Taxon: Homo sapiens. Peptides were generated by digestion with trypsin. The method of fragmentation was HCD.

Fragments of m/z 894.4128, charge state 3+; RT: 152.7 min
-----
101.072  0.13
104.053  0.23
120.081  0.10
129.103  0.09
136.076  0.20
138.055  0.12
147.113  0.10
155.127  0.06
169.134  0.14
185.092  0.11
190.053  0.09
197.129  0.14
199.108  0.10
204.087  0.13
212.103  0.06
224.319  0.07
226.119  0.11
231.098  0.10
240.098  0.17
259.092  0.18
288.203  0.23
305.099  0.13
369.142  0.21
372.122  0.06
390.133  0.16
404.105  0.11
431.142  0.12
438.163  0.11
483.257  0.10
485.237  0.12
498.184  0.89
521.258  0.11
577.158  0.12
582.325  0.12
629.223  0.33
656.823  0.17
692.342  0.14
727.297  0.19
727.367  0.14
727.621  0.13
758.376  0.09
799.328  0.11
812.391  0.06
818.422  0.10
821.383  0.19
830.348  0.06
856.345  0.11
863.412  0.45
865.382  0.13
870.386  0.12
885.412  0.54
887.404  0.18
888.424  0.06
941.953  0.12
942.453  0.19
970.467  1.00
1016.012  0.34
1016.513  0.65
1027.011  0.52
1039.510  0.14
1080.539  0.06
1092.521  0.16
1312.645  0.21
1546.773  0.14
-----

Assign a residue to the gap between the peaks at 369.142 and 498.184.
A residue mass of 129.043, that of glutamate (E), matches the observed gap of 129.042.

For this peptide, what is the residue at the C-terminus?
Residue: arginine (R).

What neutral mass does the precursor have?
It is 2680.217 Da, since (m/z − 1.00728) × 3 gives that value.

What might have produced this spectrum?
{"[Gln->pyro-Glu]-QQEEMLGLQEEAPAEKPEEEDLR": "99%"}

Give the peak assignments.
101.072,Q immonium
104.053,M immonium
212.103,a2
231.098,internal-EE-28
240.098,b2
259.092,internal-EE
288.203,y2
369.142,b3
372.122,internal-EEM-18
390.133,internal-EEM
498.184,b4
629.223,b5
656.823,y11(2+)
692.342,y12(2+)
799.328,b7
821.383,y14(2+)
870.386,y7-17
885.412,y15(2+)
887.404,y7
941.953,y16(2+)
942.453,y16(2+)+i
970.467,y17(2+)
1027.011,y18(2+)
1092.521,y19(2+)
1312.645,y11

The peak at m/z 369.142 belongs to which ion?
That's b3 at m/z 369.142, in other words the first 3 residues (QQE), charge 1+.

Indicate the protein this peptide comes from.
Zinc finger protein ZPR1 (ZPR1, O75312), residues 227 to 249.

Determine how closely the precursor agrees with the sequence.
Theory gives m/z 894.4131; the error is then -0.3 ppm.

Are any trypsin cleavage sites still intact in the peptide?
No site was missed.